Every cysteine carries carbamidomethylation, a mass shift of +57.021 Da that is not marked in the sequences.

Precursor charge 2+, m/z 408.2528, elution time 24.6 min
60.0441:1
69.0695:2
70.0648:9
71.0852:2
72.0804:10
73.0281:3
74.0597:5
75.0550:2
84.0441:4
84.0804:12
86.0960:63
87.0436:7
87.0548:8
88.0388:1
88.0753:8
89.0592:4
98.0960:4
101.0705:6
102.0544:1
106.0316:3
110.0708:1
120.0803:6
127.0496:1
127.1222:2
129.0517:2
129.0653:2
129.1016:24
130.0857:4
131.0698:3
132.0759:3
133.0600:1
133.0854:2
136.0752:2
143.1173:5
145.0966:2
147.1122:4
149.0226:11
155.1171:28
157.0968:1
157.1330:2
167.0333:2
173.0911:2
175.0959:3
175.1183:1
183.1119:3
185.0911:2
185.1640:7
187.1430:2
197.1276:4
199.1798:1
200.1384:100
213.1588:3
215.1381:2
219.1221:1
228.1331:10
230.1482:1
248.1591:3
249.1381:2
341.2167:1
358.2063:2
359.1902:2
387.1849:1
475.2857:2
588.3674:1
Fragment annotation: no ion series assigned
Sequence: unknown
Precursor neutral mass: 814.491 Da

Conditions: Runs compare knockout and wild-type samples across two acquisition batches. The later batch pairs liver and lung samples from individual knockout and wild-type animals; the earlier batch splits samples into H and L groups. Recorded for this sample: genotype: wild type. Enzyme: trypsin. The method of fragmentation was HCD.